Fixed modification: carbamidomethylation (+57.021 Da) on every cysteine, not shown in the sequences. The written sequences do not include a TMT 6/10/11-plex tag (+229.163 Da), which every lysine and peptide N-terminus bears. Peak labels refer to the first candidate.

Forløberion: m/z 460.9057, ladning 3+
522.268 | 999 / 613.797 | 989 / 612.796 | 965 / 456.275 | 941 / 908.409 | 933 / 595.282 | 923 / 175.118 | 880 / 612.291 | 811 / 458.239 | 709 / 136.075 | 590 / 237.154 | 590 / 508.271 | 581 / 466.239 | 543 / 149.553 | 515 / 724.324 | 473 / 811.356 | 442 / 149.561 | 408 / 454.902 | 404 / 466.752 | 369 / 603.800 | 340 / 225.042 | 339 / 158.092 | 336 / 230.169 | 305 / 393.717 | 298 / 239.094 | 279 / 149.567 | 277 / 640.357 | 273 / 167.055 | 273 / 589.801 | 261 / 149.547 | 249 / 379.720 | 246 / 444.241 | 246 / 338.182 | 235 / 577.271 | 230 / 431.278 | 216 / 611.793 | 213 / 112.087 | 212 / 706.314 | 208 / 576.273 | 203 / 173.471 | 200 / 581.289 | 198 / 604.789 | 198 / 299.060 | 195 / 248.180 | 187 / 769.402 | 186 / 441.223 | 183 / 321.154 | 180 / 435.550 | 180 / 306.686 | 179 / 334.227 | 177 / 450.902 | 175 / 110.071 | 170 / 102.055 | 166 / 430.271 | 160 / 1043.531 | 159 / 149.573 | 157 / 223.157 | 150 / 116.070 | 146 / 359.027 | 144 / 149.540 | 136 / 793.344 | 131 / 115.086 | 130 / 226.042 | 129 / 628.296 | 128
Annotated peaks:
m/z 175.12: y1 +R
m/z 338.18: y2 +Y
m/z 466.24: y3 +Q
m/z 595.28: y4 +E
m/z 724.32: y5 +E
m/z 811.36: y6 +S
m/z 908.41: y7 +P
m/z 237.15: b2++ +SR
m/z 393.72: b5++ +PSE
m/z 458.24: b6++ +E
m/z 1043.53: b7 +Q
m/z 522.27: b7++
m/z 603.80: b8++ +Y
m/z 158.09: y1-NH3
m/z 321.15: y2-NH3
m/z 577.27: y4-H2O
m/z 706.31: y5-H2O
m/z 793.34: y6-H2O
m/z 456.28: b2-NH3
m/z 640.36: b4-NH3
m/z 769.40: b5-NH3
m/z 454.90: prec-H2O+++
m/z 102.06: Imm-E
m/z 112.09: Imm-R-NH3
m/z 136.08: Imm-Y
m/z 230.17: intact tag
Top hit: SRPSEEQYR (near certain)
Molecular formula: C55[13C]4H94N17[15N]O20; Theoretical neutral mass: 1379.6996 Da; Backbone bonds with an ion: 7 of 8; Protein match: Nonsense-mediated mRNA decay factor (CTHT_0023110, G0S4Q0); Species: Chaetomium thermophilum; Measured neutral mass: 1379.695 Da

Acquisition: The biological source of the sample is Thermochaetoides thermophila. Recorded for this sample: strain: CGMCC 3.17990; material: mycelium; medium: CCM medium; time: 3 days growth; temperature: 30, 50 and 55 °C mixed in one TMT set; fraction: 5. The enzyme used for digestion was trypsin. MS instrument: Q Exactive Plus | fragmentation: HCD.